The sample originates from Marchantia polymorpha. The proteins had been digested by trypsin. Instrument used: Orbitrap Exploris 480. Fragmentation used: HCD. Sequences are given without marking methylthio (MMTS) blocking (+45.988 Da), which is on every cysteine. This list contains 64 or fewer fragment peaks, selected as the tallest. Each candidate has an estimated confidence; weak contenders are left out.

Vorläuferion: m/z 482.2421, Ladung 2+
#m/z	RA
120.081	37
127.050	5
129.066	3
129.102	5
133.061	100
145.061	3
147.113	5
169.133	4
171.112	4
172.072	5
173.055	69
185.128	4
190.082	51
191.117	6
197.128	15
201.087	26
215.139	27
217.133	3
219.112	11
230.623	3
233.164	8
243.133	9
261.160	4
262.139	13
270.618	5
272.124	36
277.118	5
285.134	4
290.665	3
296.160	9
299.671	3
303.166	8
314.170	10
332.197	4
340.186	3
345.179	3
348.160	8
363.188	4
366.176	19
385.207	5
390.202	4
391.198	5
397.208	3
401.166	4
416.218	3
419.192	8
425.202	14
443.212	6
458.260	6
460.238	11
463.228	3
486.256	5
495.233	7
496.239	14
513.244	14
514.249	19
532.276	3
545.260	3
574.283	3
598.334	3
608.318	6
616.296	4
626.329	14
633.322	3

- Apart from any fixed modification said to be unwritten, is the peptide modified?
  The answer is no.

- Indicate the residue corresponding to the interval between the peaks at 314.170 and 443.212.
  Delta = 129.042; match: glutamate (E) (residue mass 129.043).

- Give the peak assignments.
  133.06 [y1] | 173.06 [y2-NH3] | 190.08 [y2] | 120.08 [F immonium] | 272.12 [int AEA] | 215.14 [a2] | 201.09 [int AE] | 514.25 [b5] | 496.24 [b5-H2O] | 425.20 [b4-H2O] | 219.11 [int AF] | 314.17 [b3] | 296.16 [b3-H2O] | 243.13 [b2] | 419.19 [int AEAF] | 233.16 [int FL-CO] | 303.17 [y3] | 443.21 [b4] | 191.12 [int AF-CO] | 486.26 [a5] | 385.21 [int IAEA] | 172.07 [y2-H2O] | 171.11 [int LG] | 332.20 [int AFL] | 261.16 [int FL] | 185.13 [int IA]

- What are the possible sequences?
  {"EIAEAFLGN": 0.99}

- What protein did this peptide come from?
  Uncharacterized protein (AXG93_3384s1240, A0A176WEL9), residues 205 to 213; the same sequence is also encoded elsewhere (other genes: 1).